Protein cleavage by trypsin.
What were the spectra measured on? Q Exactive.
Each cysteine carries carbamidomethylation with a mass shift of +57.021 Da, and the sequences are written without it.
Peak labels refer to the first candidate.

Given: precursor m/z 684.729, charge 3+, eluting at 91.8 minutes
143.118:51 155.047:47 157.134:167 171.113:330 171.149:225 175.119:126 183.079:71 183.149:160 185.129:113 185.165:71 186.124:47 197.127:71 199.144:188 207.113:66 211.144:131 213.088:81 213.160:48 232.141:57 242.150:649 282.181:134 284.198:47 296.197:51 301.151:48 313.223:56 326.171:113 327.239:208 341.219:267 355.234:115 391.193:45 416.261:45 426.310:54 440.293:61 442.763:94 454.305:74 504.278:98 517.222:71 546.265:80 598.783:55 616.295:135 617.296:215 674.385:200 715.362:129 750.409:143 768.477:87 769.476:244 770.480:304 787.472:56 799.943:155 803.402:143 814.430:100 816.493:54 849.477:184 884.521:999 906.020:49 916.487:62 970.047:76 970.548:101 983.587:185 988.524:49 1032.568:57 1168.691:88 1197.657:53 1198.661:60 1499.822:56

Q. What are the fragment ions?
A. a2 = 143.118 | int. AI-CO = 157.134 | b2 = 171.113 | int. VV-CO = 171.149 | y1 = 175.119 | int. PL-CO = 183.149 | int. AI = 185.129 | int. IV-CO = 185.165 | int. GK = 186.124 | int. VP = 197.127 | int. VV = 199.144 | int. PL = 211.144 | int. IV = 213.160 | b3 = 242.150 | int. AIV = 284.198 | int. DGK = 301.151 | a4 = 327.239 | int. GAIV = 341.219 | b4 = 355.234 | y3 = 391.193 | a5 = 426.310 | y8++ = 442.763 | b5 = 454.305 | y4 = 504.278 | y6 = 674.385 | y14++ = 750.409 | y7 = 787.472 | y15++ = 799.943 | y16++ = 849.477 | y8 = 884.521 | y17++ = 906.020 | y19++ = 970.047 | y19++ iso1 = 970.548 | y9 = 983.587 | y14 = 1499.822

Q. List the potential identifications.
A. IGAIVVSEDGKVPLGILSER
Certainty: very strong, 99%

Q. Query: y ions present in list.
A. y1, y3, y4, y6, y7, y8, y9, y14, y15, y16, y17 and y19.

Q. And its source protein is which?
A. Putative signal-transduction protein with CBS domains (Pden_4477, A1BAJ7), residues 36 to 55.